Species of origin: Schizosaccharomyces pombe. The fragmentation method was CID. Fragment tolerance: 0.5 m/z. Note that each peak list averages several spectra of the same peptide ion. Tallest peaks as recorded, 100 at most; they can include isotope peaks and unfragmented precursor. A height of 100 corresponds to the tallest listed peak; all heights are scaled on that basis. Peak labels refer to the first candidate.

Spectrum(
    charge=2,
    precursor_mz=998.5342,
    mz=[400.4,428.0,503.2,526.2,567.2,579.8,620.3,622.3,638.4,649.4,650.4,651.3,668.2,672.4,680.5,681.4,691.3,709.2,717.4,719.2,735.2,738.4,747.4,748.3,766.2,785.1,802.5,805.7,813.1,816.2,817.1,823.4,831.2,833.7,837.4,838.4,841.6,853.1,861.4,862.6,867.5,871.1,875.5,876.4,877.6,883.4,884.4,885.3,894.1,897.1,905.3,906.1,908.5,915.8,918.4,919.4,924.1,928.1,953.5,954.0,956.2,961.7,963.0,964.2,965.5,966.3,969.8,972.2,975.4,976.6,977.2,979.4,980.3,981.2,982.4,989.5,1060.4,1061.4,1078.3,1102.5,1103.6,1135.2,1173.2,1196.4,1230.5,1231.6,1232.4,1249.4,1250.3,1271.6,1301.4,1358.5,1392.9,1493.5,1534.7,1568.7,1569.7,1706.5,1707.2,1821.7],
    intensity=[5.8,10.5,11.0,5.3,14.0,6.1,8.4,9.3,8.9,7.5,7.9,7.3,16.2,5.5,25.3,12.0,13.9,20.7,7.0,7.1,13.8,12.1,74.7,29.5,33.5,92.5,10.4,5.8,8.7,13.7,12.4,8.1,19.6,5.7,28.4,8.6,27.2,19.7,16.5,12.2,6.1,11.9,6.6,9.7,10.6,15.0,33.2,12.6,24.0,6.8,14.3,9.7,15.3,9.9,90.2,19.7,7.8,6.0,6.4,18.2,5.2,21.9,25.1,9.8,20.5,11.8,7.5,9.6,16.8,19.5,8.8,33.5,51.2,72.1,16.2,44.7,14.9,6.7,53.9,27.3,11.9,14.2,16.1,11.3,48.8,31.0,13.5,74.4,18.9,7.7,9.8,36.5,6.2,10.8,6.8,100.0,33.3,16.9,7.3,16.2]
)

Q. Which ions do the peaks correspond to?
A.
  428.0 b4
  503.2 y4
  620.3 b6-H2O
  638.4 b6
  650.4 y5
  738.4 a8
  747.4 y6
  766.2 b8
  785.1 y16++
  823.4 b9
  841.6 y17++
  861.4 y7
  876.4 b10-H2O
  905.3 y18++
  918.4 y8
  919.4 y8 isotope
  1060.4 b12-H2O
  1078.3 b12
  1102.5 y10
  1103.6 y10 isotope
  1230.5 y12
  1231.6 y12 isotope
  1249.4 b14
  1250.3 b14 isotope
  1301.4 y13
  1358.5 y14
  1493.5 b16
  1568.7 y16
  1569.7 y16 isotope
  1821.7 b19

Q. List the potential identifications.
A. VSQLPLGAGALAGNPFNVDR
Assignment confidence: firm